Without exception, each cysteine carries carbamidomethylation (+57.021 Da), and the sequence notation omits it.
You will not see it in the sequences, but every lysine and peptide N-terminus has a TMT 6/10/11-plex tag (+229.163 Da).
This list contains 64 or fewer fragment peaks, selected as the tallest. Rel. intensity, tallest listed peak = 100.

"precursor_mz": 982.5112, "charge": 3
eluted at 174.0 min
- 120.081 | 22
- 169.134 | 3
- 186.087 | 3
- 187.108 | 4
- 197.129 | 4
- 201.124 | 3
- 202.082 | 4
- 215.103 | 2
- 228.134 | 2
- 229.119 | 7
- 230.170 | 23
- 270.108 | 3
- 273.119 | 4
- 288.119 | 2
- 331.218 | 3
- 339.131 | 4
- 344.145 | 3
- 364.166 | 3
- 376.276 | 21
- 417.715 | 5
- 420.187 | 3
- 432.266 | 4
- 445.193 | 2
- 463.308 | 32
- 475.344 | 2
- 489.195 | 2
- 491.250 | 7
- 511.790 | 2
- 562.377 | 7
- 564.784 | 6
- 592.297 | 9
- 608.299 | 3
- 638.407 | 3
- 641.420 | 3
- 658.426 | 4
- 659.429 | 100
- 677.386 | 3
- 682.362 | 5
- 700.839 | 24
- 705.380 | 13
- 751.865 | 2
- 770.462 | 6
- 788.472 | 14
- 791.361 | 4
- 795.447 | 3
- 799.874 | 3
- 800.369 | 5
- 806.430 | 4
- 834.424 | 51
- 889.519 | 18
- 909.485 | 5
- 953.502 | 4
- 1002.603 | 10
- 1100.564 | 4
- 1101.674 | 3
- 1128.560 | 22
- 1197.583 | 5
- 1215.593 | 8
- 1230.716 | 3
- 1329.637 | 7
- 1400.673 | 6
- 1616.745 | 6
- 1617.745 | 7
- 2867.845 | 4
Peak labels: 120.081 = immonium F | 169.134 = internal PV-CO | 186.087 = internal NA | 187.108 = internal VS | 197.129 = internal PV | 201.124 = internal VE-CO | 202.082 = internal SN | 215.103 = internal DV | 229.119 = internal VE | 230.170 = cleaved tag | 270.108 = internal ATD-H2O | 273.119 = internal SNA | 288.119 = internal ATD | 331.218 = b1 | 344.145 = internal DVE | 376.276 = y1 | 420.187 = internal FSNA | 432.266 = b2 | 445.193 = internal TDVE | 463.308 = y2 | 562.377 = y3 | 592.297 = b3 | 641.420 = y4-H2O | 659.429 = y4 | 677.386 = a4 | 705.380 = b4 | 770.462 = y5-H2O | 788.472 = y5 | 806.430 = a5 | 834.424 = b5 | 889.519 = y6 | 909.485 = y15(2+) | 1002.603 = y7 | 1100.564 = a7 | 1101.674 = y8 | 1128.560 = b7 | 1197.583 = b8-H2O | 1215.593 = b8 | 1230.716 = y9 | 1329.637 = b9 | 1400.673 = b10 | 1616.745 = b12 | 1617.745 = b12 isotope
ID: TTCLEFFSNATDVEVLTEPVSK [near certain]
Modified residues: only the fixed ones
Elemental formula: C125[13C]8H211N27[15N]2O43S
Calculated mass: 2944.5145 Da
Intensity explained: 83%
Organism: Homo sapiens
Precursor neutral mass: 2944.512 Da
Order not fixed by the main ion series: T11-D12

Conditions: Sample: Homo sapiens. Recorded for this sample: material: lung tissue; clinical group: never-smoker lung adenocarcinoma without EGFR or ALK alteration; extract: tryptic peptides, high-pH reversed-phase fraction, global proteome; fraction: 14. Digestion of the proteins employed trypsin. The mass spectrometer used was Q Exactive, with HCD as the fragmentation method.